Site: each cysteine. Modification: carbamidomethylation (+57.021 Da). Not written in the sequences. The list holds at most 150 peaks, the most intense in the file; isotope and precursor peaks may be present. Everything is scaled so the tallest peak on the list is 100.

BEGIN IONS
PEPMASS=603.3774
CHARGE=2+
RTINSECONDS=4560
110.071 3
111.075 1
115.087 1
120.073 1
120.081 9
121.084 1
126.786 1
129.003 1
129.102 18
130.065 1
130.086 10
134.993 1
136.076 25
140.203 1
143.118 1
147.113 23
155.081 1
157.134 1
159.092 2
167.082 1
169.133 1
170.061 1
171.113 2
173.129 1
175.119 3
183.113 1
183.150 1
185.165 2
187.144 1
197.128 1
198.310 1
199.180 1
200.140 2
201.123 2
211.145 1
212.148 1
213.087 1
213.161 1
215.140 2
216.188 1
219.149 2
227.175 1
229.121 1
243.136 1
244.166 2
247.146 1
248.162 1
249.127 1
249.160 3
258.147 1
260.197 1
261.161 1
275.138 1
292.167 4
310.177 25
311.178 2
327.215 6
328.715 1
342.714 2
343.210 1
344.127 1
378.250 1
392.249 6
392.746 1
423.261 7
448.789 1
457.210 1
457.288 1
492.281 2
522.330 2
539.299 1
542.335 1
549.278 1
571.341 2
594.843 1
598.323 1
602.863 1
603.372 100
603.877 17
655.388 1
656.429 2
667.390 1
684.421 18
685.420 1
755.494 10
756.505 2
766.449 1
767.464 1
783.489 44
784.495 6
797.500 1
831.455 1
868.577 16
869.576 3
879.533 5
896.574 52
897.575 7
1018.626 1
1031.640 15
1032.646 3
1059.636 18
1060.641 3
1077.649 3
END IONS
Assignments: 147.113 (y1), 310.177 (y2), 423.261 (y3), 522.330 (y4), 879.533 (y7), 171.113 (b2), 327.215 (b3), 571.341 (b5), 684.421 (b6), 342.714 (b6++), 783.489 (b7), 392.249 (b7++), 896.574 (b8), 448.789 (b8++), 1059.636 (b9), 129.102 (y1-H2O), 130.086 (y1-NH3), 292.167 (y2-H2O), 667.390 (b6-NH3), 143.118 (a2), 656.429 (a6), 755.494 (a7), 868.577 (a8), 1031.640 (a9), 603.372 (p++), 185.165 (int LV-CO), 213.161 (int LV), 261.161 (int FL), 120.081 (immonium F), 136.076 (immonium Y), 121.084 (immonium F isotope), 311.178 (y2 isotope), 603.877 (p++ isotope), 685.420 (b6 isotope), 784.495 (b7 isotope), 869.576 (a8 isotope), 897.575 (b8 isotope), 1032.646 (a9 isotope), 1060.641 (b9 isotope)
Match: VARPFLVLYK
Probability correct: 0.99
Formula: C60H96N14O12; Mass error: +5.8 ppm; Intensity explained: 85%; Bond coverage: 7 of 9; Neutral mass: 1204.740 Da; Residues whose order the peaks leave open: V1-A2, P4-F5

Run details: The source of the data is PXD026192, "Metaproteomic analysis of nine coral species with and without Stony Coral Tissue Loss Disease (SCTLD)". The sample: organism: Diploria labyrinthiformis; material: coral nubbin (tissue with skeleton). The digestion used trypsin. Acquisition instrument: Orbitrap Fusion Lumos.